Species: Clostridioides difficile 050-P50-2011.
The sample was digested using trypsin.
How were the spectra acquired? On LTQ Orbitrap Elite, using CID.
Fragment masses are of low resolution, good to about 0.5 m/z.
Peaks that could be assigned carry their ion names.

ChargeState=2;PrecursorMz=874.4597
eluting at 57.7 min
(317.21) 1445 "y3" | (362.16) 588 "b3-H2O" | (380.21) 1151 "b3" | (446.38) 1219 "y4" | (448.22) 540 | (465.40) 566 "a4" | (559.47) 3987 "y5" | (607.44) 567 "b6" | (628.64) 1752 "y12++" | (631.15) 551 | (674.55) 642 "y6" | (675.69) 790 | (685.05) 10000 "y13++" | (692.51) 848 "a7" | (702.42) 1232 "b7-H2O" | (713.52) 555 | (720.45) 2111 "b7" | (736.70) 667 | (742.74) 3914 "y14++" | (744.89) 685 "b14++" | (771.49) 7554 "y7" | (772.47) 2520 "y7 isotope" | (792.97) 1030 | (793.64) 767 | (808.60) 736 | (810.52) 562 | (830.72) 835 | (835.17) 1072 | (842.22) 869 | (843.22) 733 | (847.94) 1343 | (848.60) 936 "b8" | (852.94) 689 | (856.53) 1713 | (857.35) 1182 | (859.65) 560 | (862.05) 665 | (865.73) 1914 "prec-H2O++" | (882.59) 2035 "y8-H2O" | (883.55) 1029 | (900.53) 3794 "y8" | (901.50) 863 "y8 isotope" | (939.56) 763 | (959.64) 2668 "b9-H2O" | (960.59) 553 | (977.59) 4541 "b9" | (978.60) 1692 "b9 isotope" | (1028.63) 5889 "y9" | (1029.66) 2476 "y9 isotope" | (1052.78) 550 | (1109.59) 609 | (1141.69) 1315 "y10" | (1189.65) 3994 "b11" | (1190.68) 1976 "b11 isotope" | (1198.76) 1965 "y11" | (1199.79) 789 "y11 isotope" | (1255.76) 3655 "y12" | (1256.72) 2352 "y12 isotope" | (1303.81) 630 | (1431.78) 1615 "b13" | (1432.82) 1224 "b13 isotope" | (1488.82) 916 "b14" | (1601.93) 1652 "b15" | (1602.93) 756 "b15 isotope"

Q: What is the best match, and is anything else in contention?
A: {"YTDLGGLKEPDLEGIK": "secure"}

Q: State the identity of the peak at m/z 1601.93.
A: The signal at m/z 1601.93 is annotated b15: the first 15 residues (YTDLGGLKEPDLEGI), charge 1+.

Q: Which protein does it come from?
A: ABC-type transport system, iron-family extracellular substrate-binding protein (CD630_16500, Q186K4), residues 98 to 113.